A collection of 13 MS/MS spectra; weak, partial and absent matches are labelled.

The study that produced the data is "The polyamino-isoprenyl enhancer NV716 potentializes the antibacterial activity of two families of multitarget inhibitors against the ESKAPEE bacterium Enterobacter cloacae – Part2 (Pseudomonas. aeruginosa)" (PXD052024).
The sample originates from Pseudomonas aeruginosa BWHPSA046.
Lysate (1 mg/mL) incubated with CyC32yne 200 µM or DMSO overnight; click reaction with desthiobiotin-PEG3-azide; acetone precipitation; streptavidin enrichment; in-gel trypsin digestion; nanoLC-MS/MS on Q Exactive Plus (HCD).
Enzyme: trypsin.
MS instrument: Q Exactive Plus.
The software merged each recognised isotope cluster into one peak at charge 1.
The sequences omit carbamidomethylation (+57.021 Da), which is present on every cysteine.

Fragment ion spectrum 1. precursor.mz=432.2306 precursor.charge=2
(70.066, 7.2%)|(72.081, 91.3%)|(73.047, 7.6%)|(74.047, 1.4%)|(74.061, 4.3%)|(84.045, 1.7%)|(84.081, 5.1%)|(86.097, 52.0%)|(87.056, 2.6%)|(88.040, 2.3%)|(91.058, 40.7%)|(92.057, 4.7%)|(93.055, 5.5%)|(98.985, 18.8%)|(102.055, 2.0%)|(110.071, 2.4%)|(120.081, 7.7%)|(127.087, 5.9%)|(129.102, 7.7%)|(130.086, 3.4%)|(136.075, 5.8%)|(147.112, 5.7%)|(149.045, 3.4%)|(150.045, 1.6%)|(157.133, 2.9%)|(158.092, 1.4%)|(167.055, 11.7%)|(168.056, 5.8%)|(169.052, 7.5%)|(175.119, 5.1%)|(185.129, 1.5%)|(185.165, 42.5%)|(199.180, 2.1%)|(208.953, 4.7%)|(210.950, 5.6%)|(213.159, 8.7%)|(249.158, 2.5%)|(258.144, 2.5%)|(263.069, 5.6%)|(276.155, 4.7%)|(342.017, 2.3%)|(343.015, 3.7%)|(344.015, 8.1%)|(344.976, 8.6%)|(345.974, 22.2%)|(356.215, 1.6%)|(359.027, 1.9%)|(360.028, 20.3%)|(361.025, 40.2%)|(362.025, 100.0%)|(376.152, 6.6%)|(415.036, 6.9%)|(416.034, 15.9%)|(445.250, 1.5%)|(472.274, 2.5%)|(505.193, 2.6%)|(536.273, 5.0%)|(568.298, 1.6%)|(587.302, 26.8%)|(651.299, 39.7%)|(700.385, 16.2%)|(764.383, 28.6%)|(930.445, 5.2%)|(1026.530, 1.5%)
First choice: VLDM(+15.99)LEK
Conf.: 98%
Theoretical neutral mass: 862.4470 Da
Precursor error: -0.4 ppm
Precursor neutral mass: 862.447 Da
Fragment ions: {"72.081": "Imm-V", "84.045": "Imm-E-H2O", "84.081": "Imm-K-NH3", "86.097": "Imm-L/I", "88.040": "Imm-D", "102.055": "Imm-E", "129.102": "y(1)-H2O", "130.086": "y(1)-NH3", "147.112": "y(1)", "185.165": "a(2)", "213.159": "b(2)", "258.144": "y(2)-H2O", "276.155": "y(2)", "376.152": "int(LDM(+15.99))", "472.274": "y(4)-CH4SO", "505.193": "int(DM(+15.99)LE)", "536.273": "y(4)", "587.302": "y(5)-CH4SO", "651.299": "y(5)", "700.385": "y(6)-CH4SO", "764.383": "y(6)"}

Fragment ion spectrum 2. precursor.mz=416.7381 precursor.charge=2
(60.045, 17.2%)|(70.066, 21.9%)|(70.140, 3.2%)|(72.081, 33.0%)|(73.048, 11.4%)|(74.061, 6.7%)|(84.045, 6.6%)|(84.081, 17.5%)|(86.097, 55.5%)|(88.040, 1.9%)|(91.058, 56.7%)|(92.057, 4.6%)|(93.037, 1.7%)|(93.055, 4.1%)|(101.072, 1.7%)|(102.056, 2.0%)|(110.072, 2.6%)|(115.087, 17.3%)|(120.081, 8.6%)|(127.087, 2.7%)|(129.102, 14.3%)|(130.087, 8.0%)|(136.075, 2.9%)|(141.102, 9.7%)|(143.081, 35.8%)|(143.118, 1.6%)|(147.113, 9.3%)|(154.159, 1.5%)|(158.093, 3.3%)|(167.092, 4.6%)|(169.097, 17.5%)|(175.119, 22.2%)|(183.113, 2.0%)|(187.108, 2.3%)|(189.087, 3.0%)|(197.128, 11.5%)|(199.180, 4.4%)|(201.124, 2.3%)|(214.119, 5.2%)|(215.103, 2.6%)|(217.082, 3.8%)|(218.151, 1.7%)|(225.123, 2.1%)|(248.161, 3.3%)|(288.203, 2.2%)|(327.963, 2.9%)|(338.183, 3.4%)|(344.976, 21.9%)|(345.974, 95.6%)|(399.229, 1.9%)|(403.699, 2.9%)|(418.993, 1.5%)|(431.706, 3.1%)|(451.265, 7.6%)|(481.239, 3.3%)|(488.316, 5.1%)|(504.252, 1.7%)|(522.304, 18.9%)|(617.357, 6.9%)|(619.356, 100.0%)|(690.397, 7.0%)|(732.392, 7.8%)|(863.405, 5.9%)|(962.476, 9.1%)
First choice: AAAPAIYR
Conf.: 99%
Theoretical neutral mass: 831.4603 Da
Precursor error: +1.6 ppm
Precursor neutral mass: 831.462 Da
Fragment ions: {"70.066": "Imm-P", "86.097": "Imm-L/I", "115.087": "a(2)", "136.075": "Imm-Y", "143.081": "b(2)", "158.093": "y(1)-NH3", "175.119": "y(1)", "214.119": "b(3)", "338.183": "y(2)", "451.265": "y(3)", "522.304": "y(4)", "619.356": "y(5)", "690.397": "y(6)"}

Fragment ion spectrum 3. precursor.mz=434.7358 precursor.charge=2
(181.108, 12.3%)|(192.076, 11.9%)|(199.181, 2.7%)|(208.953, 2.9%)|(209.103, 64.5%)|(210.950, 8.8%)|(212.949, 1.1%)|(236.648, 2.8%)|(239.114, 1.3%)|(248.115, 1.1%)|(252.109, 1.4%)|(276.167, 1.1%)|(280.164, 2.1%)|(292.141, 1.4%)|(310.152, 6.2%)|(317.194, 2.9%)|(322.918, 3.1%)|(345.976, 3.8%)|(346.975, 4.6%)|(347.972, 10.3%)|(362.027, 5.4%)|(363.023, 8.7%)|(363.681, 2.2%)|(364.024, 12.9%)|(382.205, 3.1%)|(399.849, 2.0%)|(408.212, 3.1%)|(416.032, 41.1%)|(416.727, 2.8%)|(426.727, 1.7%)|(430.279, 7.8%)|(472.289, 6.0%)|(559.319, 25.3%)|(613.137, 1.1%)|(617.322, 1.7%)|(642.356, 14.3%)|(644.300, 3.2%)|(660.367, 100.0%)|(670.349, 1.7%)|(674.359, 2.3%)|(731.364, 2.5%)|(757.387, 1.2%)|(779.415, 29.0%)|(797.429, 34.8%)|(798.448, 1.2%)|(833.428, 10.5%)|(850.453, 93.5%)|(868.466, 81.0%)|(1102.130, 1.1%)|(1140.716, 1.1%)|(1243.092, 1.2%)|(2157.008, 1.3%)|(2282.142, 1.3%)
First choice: AHTELAAR
Conf.: 99%
Theoretical neutral mass: 867.4563 Da
Precursor error: +0.9 ppm
Precursor neutral mass: 867.457 Da
Fragment ions: {"181.108": "a(2)", "209.103": "b(2)", "239.114": "int(HT)", "280.164": "y(5)++", "292.141": "b(3)-H2O", "310.152": "b(3)", "317.194": "y(3)", "430.279": "y(4)", "559.319": "y(5)", "642.356": "y(6)-H2O", "660.367": "y(6)", "779.415": "y(7)-H2O", "797.429": "y(7)", "868.466": "parent"}

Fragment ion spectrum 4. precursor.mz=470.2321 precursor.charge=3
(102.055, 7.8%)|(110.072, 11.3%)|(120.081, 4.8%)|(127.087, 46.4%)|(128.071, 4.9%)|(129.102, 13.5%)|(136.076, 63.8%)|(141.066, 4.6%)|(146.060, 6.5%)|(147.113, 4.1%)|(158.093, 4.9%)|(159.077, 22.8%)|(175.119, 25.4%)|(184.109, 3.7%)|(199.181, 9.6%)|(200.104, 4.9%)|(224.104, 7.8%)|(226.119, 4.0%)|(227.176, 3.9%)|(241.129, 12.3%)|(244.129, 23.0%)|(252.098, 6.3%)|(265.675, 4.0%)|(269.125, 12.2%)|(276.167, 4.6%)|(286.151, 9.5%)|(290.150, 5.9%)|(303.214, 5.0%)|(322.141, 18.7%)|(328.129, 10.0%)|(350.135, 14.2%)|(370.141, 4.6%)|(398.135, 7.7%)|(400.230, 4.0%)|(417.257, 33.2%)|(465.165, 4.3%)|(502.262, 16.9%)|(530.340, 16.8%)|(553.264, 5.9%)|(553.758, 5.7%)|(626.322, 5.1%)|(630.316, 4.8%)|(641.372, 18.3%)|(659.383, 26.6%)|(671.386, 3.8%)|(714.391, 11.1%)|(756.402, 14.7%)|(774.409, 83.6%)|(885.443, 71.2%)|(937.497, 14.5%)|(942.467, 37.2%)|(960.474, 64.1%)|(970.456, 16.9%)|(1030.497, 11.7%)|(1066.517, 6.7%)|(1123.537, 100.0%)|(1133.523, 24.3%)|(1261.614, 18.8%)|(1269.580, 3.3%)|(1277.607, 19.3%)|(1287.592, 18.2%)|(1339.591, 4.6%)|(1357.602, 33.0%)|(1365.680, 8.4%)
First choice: NAVDHGIEAPETR
Conf.: 90%
Theoretical neutral mass: 1407.6743 Da
Precursor error: +0.2 ppm
Precursor neutral mass: 1407.674 Da
Fragment ions: {"102.055": "Imm-E", "110.072": "Imm-H", "158.093": "a(2)", "175.119": "y(1)", "269.125": "b(5)++", "276.167": "y(2)", "502.262": "y(4)", "1133.523": "b(11)", "1277.607": "y(12)-NH3"}

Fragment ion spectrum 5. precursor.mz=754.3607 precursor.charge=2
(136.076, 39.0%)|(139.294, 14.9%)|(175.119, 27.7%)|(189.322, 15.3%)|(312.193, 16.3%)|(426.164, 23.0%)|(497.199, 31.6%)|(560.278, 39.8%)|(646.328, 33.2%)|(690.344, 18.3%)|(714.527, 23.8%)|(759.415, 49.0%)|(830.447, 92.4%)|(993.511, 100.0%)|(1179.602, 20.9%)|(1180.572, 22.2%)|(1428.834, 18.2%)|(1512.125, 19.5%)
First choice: EAQDAYALQSQQR
Conf.: 90%
Theoretical neutral mass: 1506.7063 Da
Precursor error: +0.4 ppm
Precursor neutral mass: 1506.707 Da
Fragment ions: {"136.076": "Imm-Y", "175.119": "y(1)", "426.164": "b(4)-H2O", "497.199": "b(5)-H2O", "646.328": "y(5)", "759.415": "y(6)", "830.447": "y(7)", "993.511": "y(8)"}

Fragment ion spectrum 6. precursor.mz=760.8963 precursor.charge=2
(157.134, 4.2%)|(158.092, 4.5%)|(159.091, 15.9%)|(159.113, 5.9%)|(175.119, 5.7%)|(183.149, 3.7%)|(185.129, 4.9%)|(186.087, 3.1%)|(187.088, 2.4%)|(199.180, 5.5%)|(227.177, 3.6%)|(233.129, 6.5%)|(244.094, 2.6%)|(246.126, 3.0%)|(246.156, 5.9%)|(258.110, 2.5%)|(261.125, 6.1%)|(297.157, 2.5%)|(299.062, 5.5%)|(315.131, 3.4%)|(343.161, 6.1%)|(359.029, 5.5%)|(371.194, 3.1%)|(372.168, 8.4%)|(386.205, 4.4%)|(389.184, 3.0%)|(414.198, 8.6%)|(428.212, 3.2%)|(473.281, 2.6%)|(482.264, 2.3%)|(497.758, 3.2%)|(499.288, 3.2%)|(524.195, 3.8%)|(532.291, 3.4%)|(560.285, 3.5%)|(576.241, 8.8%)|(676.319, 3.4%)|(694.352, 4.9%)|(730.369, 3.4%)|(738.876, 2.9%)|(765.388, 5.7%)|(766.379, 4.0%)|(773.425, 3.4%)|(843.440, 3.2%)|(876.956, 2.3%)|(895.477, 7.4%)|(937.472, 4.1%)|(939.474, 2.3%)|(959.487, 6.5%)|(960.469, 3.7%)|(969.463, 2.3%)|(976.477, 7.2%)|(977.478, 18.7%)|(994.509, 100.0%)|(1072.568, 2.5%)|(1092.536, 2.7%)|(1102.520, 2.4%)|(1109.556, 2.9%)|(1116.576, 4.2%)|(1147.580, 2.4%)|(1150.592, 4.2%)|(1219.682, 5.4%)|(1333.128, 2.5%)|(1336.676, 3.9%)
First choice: IAADGVPNYFGLQR
Conf.: 90%
Theoretical neutral mass: 1519.7783 Da
Precursor error: -0.2 ppm
Precursor neutral mass: 1519.778 Da
Fragment ions: {"157.134": "a(2)", "158.092": "y(1)-NH3", "175.119": "y(1)", "185.129": "b(2)", "244.094": "int(ADG)", "258.110": "int(AAD)", "315.131": "int(AADG)", "343.161": "int(ADGV)", "371.194": "b(4)", "428.212": "b(5)", "473.281": "y(4)", "497.758": "y(8)++", "766.379": "y(6)-NH3", "977.478": "y(8)-NH3", "994.509": "y(8)", "1150.592": "y(10)", "1336.676": "y(12)"}

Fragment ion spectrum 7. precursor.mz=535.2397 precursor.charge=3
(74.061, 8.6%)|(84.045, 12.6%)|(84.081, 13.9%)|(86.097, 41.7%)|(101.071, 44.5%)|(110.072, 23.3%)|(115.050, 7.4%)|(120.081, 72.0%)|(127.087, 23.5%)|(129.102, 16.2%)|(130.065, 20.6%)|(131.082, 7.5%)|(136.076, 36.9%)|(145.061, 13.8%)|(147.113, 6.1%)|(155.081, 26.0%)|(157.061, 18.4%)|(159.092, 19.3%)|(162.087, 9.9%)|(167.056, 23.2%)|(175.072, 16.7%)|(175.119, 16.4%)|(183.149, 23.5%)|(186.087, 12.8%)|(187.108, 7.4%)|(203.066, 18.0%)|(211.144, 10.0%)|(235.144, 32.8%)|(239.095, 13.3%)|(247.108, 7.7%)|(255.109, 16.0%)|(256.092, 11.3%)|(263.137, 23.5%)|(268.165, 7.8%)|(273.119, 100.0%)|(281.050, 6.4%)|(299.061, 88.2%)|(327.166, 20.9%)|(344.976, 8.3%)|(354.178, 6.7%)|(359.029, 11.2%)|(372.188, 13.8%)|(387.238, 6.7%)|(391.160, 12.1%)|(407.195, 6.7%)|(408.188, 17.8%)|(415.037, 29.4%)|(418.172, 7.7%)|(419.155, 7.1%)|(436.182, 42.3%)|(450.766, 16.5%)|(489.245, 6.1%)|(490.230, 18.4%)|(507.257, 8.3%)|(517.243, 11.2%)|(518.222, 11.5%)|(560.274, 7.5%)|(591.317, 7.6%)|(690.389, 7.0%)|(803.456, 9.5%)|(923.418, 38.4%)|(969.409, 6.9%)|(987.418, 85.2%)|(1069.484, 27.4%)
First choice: SDFGPLPDQSM(+15.99)HEK
Conf.: 60%
Precursor neutral mass: 1602.697 Da
Fragment ions: {"74.061": "y(1)++", "84.045": "Imm-E-H2O", "84.081": "Imm-K-NH3", "86.097": "Imm-L/I", "101.071": "Imm-Q", "110.072": "Imm-H", "120.081": "Imm-F", "129.102": "y(1)-H2O", "147.113": "y(1)", "175.072": "a(2)", "203.066": "b(2)", "268.165": "int(GPL)", "923.418": "y(8)-CH4SO", "969.409": "y(8)-H2O", "987.418": "y(8)"}

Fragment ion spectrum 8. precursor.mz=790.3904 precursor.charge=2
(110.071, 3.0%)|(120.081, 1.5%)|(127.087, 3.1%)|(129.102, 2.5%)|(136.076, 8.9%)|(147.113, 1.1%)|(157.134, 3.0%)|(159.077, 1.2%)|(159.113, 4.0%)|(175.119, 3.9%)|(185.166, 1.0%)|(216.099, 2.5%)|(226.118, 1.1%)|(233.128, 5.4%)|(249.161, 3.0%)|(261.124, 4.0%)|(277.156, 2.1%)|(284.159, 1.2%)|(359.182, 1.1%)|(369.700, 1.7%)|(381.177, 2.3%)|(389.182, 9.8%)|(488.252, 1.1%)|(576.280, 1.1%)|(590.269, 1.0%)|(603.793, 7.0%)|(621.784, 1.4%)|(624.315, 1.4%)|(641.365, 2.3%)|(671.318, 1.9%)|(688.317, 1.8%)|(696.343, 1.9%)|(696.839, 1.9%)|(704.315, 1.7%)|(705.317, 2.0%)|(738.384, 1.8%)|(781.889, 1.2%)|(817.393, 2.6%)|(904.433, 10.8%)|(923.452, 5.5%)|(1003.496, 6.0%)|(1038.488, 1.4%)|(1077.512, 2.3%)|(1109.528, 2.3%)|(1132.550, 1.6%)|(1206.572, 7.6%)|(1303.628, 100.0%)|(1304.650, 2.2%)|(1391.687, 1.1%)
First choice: YLPPADGELAYGSAR
Conf.: 99%
Theoretical neutral mass: 1578.7678 Da
Precursor error: -1.0 ppm
Precursor neutral mass: 1578.766 Da
Fragment ions: {"136.076": "Imm-Y", "159.077": "int(SA)", "175.119": "y(1)", "216.099": "int(GSA)", "249.161": "a(2)", "277.156": "b(2)", "381.177": "int(PPAD)", "603.793": "y(12)++", "624.315": "y(6)", "696.343": "b(7)-H2O", "781.889": "parent-NH3++", "923.452": "y(9)", "1038.488": "y(10)", "1109.528": "y(11)", "1206.572": "y(12)", "1303.628": "y(13)"}

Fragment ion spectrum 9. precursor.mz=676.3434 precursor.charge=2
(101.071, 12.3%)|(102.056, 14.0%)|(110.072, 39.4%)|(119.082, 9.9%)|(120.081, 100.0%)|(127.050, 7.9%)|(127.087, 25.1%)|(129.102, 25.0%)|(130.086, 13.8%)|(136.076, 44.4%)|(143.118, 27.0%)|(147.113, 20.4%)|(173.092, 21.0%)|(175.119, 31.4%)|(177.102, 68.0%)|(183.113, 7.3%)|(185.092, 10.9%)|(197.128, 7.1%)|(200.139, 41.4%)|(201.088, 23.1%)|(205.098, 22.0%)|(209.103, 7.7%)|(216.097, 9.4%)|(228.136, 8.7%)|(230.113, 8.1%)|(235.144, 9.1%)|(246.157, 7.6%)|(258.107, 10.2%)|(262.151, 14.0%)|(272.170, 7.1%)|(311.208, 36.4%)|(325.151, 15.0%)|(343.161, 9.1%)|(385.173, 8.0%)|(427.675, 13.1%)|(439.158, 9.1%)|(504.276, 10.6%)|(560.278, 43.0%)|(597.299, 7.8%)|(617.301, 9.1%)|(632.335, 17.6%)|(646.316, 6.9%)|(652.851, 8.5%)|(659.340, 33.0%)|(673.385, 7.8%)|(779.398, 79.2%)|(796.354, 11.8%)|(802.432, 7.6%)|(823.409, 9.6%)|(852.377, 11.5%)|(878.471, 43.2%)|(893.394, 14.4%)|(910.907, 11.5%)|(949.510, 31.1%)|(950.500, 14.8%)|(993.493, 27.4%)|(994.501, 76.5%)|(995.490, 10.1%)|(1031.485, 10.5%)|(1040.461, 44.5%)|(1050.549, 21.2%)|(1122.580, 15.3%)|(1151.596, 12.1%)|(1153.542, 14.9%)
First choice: AETTAVFQLESR
Conf.: 99%
Theoretical neutral mass: 1350.6779 Da
Precursor error: -4.2 ppm
Precursor neutral mass: 1350.672 Da
Fragment ions: {"101.071": "Imm-Q", "102.056": "Imm-E", "120.081": "Imm-F", "173.092": "a(2)", "175.119": "y(1)", "201.088": "b(2)", "262.151": "y(2)", "385.173": "b(4)-H2O", "504.276": "y(4)", "632.335": "y(5)", "779.398": "y(6)", "878.471": "y(7)", "949.510": "y(8)", "1050.549": "y(9)", "1151.596": "y(10)"}

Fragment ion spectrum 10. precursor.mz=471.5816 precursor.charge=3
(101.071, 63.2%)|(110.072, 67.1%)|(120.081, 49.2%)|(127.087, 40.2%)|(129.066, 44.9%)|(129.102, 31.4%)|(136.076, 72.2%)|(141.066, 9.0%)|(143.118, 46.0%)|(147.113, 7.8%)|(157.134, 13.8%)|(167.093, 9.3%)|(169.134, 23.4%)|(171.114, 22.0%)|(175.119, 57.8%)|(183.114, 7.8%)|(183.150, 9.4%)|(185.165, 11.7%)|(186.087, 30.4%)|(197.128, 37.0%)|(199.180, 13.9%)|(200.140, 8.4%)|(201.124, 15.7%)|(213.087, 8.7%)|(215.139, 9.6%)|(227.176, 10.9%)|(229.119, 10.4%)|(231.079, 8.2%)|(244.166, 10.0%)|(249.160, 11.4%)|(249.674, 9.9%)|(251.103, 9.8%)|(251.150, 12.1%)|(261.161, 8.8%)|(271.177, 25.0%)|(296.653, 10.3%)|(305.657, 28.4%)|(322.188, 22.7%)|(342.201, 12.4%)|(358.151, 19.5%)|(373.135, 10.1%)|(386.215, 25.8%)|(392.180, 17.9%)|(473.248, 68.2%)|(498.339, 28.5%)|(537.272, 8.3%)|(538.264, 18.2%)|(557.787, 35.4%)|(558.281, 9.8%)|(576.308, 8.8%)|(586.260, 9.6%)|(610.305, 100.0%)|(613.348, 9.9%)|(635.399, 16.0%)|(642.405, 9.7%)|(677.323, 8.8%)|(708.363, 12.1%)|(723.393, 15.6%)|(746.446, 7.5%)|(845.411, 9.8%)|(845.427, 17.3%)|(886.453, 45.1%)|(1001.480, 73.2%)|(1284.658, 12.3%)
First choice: GAGLLDYIHSPNR
Conf.: 99%
Theoretical neutral mass: 1411.7208 Da
Precursor error: +1.5 ppm
Precursor neutral mass: 1411.723 Da
Fragment ions: {"101.071": "a(2)", "110.072": "Imm-H", "129.066": "b(2)", "136.076": "Imm-Y", "143.118": "int(GL-CO)", "171.114": "int(GL)", "175.119": "y(1)", "186.087": "b(3)", "199.180": "int(LL-CO)", "201.124": "int(LD-CO)", "227.176": "int(LL)", "229.119": "int(LD)", "251.150": "int(IH)", "296.653": "y(5)-H2O++", "305.657": "y(5)++", "342.201": "int(LLD)", "386.215": "y(3)", "392.180": "int(LDY)", "473.248": "y(4)", "557.787": "y(9)++", "610.305": "y(5)", "723.393": "y(6)", "886.453": "y(7)", "1001.480": "y(8)"}

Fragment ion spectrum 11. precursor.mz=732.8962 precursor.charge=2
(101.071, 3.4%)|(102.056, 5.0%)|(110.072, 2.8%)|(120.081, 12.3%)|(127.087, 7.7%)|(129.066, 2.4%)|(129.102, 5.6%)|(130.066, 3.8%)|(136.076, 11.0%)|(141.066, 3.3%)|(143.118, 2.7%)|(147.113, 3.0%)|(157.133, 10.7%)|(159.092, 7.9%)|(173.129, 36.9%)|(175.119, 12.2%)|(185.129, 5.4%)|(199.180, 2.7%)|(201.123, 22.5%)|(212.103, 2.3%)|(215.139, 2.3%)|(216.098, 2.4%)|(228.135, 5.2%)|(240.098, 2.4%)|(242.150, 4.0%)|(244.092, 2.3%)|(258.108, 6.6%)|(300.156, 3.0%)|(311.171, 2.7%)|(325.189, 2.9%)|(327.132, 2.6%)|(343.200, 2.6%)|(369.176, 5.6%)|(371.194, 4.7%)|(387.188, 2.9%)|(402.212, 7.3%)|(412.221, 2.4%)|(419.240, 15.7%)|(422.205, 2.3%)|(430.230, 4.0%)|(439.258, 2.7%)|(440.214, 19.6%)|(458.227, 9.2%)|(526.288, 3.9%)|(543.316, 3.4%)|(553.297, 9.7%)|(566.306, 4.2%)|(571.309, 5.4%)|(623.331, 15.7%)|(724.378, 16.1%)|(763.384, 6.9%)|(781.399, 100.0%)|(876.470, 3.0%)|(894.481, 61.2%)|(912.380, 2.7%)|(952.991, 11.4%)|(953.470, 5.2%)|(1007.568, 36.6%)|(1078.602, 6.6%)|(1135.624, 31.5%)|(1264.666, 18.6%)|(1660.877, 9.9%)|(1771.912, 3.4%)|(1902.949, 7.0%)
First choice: SLEGALLGTGFPFR
Conf.: 99%
Theoretical neutral mass: 1463.7773 Da
Precursor error: +0.4 ppm
Precursor neutral mass: 1463.778 Da
Fragment ions: {"101.071": "int(GA-CO)", "102.056": "Imm-E", "120.081": "Imm-F", "129.066": "int(GA)", "157.133": "int(AL-CO)", "173.129": "a(2)", "175.119": "y(1)", "185.129": "int(AL)", "201.123": "b(2)", "216.098": "int(GTG)", "240.098": "int(EGA-H2O)", "242.150": "int(GAL)", "258.108": "int(EGA)", "300.156": "int(LEG)", "369.176": "b(4)-H2O", "371.194": "int(LEGA)", "387.188": "b(4)", "402.212": "y(3)-NH3", "419.240": "y(3)", "430.230": "a(5)", "440.214": "b(5)-H2O", "458.227": "b(5)", "543.316": "a(6)", "553.297": "b(6)-H2O", "566.306": "y(4)", "571.309": "b(6)", "623.331": "y(5)", "724.378": "y(6)", "763.384": "y(7)-H2O", "781.399": "y(7)", "876.470": "y(8)-H2O", "894.481": "y(8)", "1007.568": "y(9)", "1078.602": "y(10)", "1135.624": "y(11)", "1264.666": "y(12)"}

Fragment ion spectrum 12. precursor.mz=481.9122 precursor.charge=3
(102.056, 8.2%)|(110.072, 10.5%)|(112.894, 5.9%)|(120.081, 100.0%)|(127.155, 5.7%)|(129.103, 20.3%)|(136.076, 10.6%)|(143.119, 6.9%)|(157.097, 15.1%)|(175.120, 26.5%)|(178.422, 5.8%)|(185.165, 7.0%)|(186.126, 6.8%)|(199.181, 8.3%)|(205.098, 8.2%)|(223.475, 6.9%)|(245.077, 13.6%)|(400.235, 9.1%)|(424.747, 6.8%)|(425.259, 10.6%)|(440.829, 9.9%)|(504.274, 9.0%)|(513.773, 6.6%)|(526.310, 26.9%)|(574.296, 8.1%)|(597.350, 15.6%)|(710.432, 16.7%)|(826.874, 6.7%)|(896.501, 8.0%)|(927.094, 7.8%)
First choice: FGVDEADLATLHR
Conf.: 99%
Theoretical neutral mass: 1442.7154 Da
Precursor error: -0.4 ppm
Precursor neutral mass: 1442.715 Da
Fragment ions: {"102.056": "Imm-E", "110.072": "Imm-H", "120.081": "Imm-F", "129.103": "int(GV-CO)", "157.097": "int(GV)", "175.120": "y(1)", "205.098": "b(2)", "245.077": "int(DE)", "425.259": "y(3)", "526.310": "y(4)", "597.350": "y(5)", "710.432": "y(6)", "896.501": "y(8)"}

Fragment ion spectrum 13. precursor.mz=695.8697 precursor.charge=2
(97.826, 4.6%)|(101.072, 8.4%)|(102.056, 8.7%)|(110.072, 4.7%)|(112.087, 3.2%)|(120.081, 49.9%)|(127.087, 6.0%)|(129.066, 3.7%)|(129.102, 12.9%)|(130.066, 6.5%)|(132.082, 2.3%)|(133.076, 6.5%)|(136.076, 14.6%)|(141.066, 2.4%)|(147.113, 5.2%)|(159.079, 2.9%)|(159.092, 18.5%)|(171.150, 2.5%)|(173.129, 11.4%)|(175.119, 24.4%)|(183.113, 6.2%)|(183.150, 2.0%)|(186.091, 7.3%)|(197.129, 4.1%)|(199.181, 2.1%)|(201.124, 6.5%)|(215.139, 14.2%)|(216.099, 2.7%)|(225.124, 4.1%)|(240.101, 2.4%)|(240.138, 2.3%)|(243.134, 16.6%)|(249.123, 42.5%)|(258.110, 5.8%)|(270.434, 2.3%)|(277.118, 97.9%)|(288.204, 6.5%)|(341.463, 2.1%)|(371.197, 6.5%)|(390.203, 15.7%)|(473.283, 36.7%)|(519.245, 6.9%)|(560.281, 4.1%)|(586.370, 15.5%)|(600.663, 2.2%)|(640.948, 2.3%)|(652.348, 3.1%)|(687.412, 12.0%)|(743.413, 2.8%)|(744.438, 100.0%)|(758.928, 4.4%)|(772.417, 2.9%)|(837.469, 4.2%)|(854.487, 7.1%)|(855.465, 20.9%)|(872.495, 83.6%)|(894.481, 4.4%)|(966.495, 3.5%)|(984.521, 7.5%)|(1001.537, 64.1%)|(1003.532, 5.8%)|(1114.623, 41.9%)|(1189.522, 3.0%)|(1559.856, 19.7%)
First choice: FELEQGTLGQIR
Conf.: 99%
Theoretical neutral mass: 1389.7252 Da
Precursor error: -0.3 ppm
Precursor neutral mass: 1389.725 Da
Fragment ions: {"101.072": "Imm-Q", "102.056": "Imm-E", "112.087": "Imm-R-NH3", "120.081": "Imm-F", "175.119": "y(1)", "197.129": "int(TL-H2O)", "215.139": "int(TL)", "225.124": "int(EL-H2O)", "243.134": "int(EL)", "249.123": "a(2)", "258.110": "int(EQ)", "277.118": "b(2)", "288.204": "y(2)", "390.203": "b(3)", "473.283": "y(4)", "519.245": "b(4)", "586.370": "y(5)", "687.412": "y(6)", "744.438": "y(7)", "854.487": "y(8)-H2O", "855.465": "y(8)-NH3", "872.495": "y(8)", "984.521": "y(9)-NH3", "1001.537": "y(9)", "1114.623": "y(10)"}